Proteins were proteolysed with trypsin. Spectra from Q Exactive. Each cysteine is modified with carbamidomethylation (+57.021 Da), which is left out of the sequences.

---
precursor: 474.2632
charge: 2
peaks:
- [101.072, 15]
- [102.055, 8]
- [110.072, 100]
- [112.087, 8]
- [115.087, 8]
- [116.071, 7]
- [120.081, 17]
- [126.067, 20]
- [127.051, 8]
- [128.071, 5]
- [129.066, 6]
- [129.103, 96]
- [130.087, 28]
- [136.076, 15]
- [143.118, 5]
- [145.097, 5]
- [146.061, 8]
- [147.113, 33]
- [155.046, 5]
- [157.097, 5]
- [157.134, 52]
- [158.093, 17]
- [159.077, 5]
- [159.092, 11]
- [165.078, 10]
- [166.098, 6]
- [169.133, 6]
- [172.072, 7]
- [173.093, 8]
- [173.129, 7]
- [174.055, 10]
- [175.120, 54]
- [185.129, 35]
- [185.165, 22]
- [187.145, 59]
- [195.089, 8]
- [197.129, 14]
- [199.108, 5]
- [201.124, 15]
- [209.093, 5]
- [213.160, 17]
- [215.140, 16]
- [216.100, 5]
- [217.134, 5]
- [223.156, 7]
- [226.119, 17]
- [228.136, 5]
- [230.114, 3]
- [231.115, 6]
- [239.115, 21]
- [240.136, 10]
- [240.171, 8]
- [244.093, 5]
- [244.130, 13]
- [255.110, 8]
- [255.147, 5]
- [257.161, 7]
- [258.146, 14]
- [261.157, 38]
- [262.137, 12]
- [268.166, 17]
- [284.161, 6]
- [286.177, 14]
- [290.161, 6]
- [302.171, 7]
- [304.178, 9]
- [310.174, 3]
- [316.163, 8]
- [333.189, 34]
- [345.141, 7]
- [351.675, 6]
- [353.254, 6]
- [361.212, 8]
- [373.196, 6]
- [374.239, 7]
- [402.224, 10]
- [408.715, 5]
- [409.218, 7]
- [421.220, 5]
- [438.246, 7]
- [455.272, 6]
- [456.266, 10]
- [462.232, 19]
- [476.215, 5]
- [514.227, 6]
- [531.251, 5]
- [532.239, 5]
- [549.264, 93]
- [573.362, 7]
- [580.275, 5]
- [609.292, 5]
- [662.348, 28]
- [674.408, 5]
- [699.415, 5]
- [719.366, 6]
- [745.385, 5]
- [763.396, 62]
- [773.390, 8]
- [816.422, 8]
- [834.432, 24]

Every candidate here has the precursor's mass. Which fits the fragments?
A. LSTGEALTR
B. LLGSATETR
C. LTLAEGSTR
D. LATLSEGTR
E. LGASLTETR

The peptide is LATLSEGTR (D).

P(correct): 0.99
Peak assignments:
102.055: imm. E
112.087: imm. R-NH3
157.134: a(2)
158.093: y(1)-NH3
175.120: y(1)
185.129: b(2)
268.166: b(3)-H2O
284.161: internal TLS-H2O
286.177: b(3)
302.171: internal TLS
316.163: y(3)-NH3
333.189: y(3)
373.196: y(7)-H2O++
408.715: y(8)-H2O++
462.232: y(4)
531.251: y(5)-H2O
532.239: y(5)-NH3
549.264: y(5)
662.348: y(6)
745.385: y(7)-H2O
763.396: y(7)
816.422: y(8)-H2O
834.432: y(8)